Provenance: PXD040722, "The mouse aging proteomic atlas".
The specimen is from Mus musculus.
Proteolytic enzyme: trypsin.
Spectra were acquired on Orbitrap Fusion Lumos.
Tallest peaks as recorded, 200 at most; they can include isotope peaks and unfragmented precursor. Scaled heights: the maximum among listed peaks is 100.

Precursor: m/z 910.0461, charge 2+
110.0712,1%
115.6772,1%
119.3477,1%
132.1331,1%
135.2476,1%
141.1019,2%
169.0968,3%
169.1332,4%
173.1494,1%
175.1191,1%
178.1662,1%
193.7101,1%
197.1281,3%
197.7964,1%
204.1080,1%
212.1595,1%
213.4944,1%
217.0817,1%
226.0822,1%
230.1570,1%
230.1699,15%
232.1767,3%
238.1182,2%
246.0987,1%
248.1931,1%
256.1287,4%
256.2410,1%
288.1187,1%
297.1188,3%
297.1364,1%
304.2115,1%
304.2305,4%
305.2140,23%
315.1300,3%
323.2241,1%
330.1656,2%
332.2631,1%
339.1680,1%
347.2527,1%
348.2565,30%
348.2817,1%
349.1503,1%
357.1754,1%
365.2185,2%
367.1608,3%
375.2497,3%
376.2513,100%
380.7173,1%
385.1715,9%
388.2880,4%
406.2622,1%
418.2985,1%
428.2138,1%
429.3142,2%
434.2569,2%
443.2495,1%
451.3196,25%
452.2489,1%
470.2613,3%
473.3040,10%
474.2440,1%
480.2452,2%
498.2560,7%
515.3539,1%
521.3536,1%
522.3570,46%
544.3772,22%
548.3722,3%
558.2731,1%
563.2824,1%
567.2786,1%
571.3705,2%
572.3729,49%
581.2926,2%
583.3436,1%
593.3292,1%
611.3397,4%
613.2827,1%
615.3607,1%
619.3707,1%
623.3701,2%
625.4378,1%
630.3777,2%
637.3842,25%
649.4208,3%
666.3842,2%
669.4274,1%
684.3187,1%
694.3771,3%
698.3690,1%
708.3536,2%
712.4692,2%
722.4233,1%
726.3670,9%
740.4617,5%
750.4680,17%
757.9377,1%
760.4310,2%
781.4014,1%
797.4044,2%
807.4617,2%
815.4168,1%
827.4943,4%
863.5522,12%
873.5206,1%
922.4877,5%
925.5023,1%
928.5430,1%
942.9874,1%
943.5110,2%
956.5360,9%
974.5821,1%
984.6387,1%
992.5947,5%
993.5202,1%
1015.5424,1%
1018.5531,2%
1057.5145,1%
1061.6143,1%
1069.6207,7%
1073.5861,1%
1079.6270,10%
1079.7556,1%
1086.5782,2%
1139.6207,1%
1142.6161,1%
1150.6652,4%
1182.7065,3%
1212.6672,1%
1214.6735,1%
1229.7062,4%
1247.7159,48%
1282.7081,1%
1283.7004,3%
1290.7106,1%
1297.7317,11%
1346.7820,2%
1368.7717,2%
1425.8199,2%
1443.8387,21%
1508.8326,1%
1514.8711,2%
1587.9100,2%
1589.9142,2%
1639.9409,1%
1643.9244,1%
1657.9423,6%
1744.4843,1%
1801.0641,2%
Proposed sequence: (tmtpro)-APVPASELLDAK(tmtpro) 99%
Modified residues: a TMTpro tag on the N-terminus and a TMTpro tag on K12
Chemical formula: C70[13C]14H141N15[15N]4O24
Calculated mass: 1818.0748 Da
Precursor error: +1.6 ppm
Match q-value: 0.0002
Protein match: Plectin (Plec, Q9QXS1)
Location: 3454-3465
Labelled peaks:
451.3196: y1
522.3570: y2
637.3842: y3
750.4680: y4
863.5522: y5
992.5947: y6
1079.6270: y7
1150.6652: y8
1247.7159: y9
1346.7820: y10
1443.8387: y11
722.4233: y11 2+
376.2513: b1
473.3040: b2
572.3729: b3
669.4274: b4
740.4617: b5
827.4943: b6
956.5360: b7
1069.6207: b8
1182.7065: b9
1297.7317: b10
1368.7717: b11
619.3707: y3-H2O
974.5821: y6-H2O
1061.6143: y7-H2O
1229.7062: y9-H2O
615.3607: y9-H2O 2+
1425.8199: y11-H2O
348.2565: a1
544.3772: a3
712.4692: a5
928.5430: a7
141.1019: int. PA-CO
169.0968: int. PA
169.1332: int. PV-CO
197.1281: int. PV
217.0817: int. SE
238.1182: int. PAS-H2O
256.1287: int. PAS
288.1187: int. ASE
330.1656: int. SEL
365.2185: int. PVPA
385.1715: int. PASE
443.2495: int. SELL
452.2489: int. PVPAS
498.2560: int. PASEL
581.2926: int. PVPASE
611.3397: int. PASELL
305.2140: intact tag
132.1331: reporter ion